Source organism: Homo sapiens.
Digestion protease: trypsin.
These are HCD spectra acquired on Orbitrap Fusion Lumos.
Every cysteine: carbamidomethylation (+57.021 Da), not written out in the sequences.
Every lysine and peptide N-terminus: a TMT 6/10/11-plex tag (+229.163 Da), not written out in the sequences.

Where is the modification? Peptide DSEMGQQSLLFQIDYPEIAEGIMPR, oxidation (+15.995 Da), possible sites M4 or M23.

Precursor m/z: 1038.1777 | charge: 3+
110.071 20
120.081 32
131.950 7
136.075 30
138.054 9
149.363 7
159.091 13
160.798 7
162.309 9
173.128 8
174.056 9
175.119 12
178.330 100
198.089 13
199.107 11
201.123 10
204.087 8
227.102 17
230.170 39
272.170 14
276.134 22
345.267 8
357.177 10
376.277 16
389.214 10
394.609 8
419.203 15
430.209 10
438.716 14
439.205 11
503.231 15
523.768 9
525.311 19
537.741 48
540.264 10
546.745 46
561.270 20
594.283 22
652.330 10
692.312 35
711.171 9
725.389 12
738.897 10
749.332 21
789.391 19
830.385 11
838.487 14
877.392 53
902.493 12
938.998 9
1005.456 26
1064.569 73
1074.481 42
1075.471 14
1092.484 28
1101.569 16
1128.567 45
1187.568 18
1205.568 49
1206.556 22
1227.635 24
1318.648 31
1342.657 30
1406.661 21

Checked against b6 at 877.392, y10 at 1128.567 and b9 at 1205.568: M23 fits, no fit for M4. The site is M23: DSEMGQQSLLFQIDYPEIAEGIM(ox)PR.

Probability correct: 99%
Interpreted peaks:
immonium F	120.08
immonium Y	136.08
y1	175.12
intact tag	230.17
y2	272.17
int. QID	357.18
y3	419.20
y5-CH4SO	525.31
int. PEIAE	540.26
b3	561.27
b4	692.31
y7-CH4SO	725.39
b5	749.33
y7	789.39
b6	877.39
b7	1005.46
y10-CH4SO	1064.57
b8-H2O	1074.48
b8	1092.48
y10	1128.57
b9-H2O	1187.57
b9	1205.57
y11-CH4SO	1227.64
b10	1318.65
y12-CH4SO	1342.66
y12	1406.66